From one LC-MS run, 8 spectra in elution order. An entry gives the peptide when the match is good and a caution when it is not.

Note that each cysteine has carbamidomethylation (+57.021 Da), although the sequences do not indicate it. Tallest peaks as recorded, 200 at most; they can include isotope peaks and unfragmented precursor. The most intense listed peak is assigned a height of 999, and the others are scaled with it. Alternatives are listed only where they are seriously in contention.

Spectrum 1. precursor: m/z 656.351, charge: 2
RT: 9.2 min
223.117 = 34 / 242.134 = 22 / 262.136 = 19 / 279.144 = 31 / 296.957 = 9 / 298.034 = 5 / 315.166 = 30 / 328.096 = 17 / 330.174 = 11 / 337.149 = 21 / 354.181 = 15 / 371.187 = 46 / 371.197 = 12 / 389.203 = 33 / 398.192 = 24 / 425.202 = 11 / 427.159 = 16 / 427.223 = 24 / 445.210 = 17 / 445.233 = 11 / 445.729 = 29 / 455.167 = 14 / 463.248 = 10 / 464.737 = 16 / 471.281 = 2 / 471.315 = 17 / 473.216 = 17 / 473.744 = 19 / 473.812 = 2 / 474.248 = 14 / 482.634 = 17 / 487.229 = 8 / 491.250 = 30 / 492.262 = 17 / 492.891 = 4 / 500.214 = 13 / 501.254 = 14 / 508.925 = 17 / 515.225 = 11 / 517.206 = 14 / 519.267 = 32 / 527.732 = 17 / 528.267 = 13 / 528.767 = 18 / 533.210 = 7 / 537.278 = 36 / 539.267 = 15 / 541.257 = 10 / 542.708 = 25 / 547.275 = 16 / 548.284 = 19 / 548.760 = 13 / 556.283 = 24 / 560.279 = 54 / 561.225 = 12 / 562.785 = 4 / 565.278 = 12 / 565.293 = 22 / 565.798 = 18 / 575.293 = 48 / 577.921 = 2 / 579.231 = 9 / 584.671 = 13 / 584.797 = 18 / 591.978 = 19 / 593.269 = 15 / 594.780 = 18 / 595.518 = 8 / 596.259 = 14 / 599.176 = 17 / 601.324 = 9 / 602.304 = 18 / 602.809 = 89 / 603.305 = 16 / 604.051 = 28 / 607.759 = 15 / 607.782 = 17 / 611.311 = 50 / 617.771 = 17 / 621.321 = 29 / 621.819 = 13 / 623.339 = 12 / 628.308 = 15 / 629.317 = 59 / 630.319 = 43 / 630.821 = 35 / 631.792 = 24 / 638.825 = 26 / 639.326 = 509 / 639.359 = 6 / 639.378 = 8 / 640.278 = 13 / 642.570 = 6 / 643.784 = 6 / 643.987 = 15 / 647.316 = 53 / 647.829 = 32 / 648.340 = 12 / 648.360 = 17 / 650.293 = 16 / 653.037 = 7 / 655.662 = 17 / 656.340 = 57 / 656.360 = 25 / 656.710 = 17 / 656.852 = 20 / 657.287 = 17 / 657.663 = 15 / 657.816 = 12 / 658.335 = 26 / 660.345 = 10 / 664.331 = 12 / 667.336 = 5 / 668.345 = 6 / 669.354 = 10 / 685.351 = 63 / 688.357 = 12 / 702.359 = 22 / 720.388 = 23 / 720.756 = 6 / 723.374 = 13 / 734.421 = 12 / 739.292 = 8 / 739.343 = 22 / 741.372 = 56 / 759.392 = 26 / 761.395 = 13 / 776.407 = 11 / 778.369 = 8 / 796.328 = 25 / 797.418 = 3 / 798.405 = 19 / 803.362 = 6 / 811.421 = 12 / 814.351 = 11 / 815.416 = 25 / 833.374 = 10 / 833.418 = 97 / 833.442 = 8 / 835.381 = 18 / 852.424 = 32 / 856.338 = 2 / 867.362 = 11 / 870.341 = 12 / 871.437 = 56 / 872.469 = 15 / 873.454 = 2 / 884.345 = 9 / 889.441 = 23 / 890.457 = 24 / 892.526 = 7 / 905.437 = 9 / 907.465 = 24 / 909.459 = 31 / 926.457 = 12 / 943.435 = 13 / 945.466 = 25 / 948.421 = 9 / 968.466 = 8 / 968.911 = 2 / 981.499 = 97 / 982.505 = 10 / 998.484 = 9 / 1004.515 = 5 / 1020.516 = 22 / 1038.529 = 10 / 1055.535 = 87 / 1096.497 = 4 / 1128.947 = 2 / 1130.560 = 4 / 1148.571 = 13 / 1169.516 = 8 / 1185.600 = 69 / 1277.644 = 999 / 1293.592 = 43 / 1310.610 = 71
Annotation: none made
Candidates: no reliable match

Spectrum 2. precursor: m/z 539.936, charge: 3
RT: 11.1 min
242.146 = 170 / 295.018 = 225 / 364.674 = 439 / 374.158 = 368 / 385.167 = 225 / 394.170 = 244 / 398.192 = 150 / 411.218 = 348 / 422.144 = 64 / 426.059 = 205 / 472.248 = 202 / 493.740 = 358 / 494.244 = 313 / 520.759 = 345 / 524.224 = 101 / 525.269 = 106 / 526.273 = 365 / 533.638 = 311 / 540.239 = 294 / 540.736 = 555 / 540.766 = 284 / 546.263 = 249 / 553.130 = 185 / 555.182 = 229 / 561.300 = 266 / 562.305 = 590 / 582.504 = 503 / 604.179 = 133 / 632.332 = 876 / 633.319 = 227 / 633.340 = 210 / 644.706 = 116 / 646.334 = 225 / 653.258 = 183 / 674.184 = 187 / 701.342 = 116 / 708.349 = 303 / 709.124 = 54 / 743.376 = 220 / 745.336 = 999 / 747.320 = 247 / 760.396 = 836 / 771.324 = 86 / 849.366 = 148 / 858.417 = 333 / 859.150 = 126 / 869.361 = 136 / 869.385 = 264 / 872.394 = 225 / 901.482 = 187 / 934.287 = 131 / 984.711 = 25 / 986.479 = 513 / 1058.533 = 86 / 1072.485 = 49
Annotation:
561.300	y5+
632.332	y6+ +A
760.396	y7+ +Q
745.336	b6+
858.417	b7+ +I
986.479	b8+ +Q
493.740	b8++
472.248	y4-H2O+
743.376	y7-NH3+
398.192	b3-H2O+
494.244	b8++ iso1
633.340	y6+ iso1
Candidates:
1) MRQEAEIQAAEVSR - fairly high, 85%

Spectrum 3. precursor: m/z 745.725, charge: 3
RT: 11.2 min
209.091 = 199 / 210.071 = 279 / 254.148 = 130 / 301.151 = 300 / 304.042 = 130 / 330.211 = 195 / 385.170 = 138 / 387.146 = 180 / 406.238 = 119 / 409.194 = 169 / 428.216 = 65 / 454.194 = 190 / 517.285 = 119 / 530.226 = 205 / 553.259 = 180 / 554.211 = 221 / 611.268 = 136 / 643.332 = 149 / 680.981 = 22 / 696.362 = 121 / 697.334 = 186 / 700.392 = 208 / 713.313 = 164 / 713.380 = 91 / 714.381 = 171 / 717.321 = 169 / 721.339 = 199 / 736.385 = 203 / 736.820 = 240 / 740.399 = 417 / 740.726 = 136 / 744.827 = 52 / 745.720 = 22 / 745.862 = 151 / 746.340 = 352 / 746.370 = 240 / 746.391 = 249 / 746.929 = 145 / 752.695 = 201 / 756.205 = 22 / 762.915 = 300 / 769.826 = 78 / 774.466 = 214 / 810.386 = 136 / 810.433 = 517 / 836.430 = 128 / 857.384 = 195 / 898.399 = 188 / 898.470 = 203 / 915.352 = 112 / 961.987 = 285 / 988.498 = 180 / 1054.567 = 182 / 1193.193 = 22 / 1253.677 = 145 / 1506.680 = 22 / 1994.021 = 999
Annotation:
713.380	y7+
810.433	y8+ +P
961.987	y19++
1994.021	y20+ +A
696.362	y7-NH3+
988.498	y20-H2O++
836.430	b9-H2O+
745.720	precursor+++
Candidates:
1) QLAQAEAAAEADKKPPVDTGPK - low, 60%

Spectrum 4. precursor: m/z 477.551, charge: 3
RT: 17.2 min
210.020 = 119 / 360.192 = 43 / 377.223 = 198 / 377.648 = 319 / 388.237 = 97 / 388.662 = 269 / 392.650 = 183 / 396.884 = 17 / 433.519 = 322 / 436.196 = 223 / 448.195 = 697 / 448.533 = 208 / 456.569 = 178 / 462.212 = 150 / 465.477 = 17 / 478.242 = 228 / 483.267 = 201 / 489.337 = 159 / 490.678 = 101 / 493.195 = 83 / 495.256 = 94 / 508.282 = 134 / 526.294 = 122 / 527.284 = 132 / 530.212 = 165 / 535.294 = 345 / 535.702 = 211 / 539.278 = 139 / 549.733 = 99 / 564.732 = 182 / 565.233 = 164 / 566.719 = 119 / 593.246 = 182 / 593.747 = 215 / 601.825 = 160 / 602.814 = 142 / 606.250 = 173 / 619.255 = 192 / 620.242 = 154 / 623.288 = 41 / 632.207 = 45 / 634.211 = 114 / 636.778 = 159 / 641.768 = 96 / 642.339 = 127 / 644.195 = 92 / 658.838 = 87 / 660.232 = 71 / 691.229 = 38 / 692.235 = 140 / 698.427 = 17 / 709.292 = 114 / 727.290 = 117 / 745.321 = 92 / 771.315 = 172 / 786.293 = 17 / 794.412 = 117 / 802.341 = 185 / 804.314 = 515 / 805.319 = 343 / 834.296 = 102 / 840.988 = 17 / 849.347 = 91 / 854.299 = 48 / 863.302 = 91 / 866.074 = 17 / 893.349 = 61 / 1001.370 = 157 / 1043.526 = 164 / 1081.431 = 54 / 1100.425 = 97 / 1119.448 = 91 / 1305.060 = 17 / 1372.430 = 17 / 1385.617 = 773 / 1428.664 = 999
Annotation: none made
Candidates: no reliable match

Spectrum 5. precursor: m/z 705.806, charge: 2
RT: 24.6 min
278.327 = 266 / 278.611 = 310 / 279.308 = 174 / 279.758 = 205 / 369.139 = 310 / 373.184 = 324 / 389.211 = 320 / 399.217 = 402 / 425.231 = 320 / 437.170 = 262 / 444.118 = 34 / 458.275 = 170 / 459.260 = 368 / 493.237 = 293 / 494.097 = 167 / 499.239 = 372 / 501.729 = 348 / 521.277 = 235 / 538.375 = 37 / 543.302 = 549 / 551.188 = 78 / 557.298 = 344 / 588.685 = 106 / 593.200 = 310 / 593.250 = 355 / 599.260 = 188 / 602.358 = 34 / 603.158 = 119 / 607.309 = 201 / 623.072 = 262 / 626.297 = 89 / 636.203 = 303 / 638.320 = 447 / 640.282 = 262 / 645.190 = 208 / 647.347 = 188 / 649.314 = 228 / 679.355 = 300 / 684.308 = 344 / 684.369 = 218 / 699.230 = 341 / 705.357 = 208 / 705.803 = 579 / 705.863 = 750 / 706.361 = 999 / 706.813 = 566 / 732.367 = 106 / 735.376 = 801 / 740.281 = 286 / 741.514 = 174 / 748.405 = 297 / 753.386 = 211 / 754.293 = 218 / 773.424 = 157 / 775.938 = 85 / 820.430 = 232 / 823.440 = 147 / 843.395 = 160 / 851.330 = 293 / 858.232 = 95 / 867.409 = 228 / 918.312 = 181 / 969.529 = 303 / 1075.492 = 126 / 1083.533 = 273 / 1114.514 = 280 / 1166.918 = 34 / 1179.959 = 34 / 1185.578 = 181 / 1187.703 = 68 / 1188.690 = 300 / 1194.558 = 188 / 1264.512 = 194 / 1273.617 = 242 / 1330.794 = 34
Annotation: none made
Candidates: unknown

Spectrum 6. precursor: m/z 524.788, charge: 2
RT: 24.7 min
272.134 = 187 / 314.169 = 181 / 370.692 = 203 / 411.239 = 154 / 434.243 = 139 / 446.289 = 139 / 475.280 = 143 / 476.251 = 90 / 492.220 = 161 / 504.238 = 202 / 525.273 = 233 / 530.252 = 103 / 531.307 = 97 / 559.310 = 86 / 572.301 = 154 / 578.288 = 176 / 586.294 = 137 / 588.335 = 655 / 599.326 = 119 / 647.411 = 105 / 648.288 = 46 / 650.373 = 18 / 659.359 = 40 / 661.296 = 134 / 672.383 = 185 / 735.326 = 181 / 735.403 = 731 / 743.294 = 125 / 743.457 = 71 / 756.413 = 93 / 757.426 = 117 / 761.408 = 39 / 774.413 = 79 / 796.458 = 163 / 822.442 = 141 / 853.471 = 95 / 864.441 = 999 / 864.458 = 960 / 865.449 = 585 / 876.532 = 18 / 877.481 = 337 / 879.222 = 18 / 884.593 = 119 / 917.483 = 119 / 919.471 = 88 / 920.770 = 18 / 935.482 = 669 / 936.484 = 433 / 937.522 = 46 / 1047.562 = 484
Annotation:
588.335	y6+
735.403	y7+ +F
864.441	y8+ +E
935.482	y9+ +A
314.169	b3+ +LAE
865.449	y8+ iso1
936.484	y9+ iso1
Candidates:
1) LAEFLDAAAK - medium, 75%

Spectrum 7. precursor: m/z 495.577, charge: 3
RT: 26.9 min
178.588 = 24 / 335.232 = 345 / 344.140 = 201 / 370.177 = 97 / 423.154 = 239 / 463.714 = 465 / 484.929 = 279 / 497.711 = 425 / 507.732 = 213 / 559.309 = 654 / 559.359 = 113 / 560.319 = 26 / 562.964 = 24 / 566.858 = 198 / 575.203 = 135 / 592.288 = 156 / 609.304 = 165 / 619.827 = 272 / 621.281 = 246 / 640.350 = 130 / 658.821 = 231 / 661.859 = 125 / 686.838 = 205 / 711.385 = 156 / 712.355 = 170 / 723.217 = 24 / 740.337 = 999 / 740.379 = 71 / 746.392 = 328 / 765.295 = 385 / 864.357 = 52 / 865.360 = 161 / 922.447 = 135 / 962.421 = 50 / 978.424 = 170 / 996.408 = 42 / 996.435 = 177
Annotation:
559.309	y5+
609.304	b6+
740.337	b7+ +M
463.714	b8++ +W
621.281	b11++ +SLD
Candidates:
1) GIVHSDMWSLDPK - low, 50%

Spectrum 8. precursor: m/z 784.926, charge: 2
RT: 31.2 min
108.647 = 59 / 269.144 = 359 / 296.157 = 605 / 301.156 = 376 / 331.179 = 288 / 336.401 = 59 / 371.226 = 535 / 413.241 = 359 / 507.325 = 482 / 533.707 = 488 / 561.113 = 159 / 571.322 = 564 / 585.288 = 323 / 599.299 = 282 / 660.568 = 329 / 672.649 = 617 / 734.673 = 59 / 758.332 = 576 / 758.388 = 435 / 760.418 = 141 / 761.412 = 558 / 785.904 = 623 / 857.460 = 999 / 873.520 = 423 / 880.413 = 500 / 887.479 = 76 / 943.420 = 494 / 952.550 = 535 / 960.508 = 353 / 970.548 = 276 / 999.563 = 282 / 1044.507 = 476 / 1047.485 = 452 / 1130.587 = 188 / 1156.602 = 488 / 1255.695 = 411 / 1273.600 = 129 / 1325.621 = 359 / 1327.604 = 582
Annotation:
758.388	y7+
857.460	y8+ +V
970.548	y9+ +I
1156.602	y11+ +DA
1255.695	y12+ +V
413.241	b4+
599.299	b6+ +DA
952.550	y9-H2O+
296.157	b3-H2O+
Candidates:
1) EAIVDAIVENPTVAK - medium, 75%

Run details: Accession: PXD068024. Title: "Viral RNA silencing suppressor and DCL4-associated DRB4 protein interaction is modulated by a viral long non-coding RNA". Species of origin: Nicotiana benthamiana. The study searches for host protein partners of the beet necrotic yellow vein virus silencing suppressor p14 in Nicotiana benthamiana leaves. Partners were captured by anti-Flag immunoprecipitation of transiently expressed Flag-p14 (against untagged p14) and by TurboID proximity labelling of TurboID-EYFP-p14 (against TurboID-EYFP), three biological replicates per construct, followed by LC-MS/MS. The digesting enzyme was trypsin.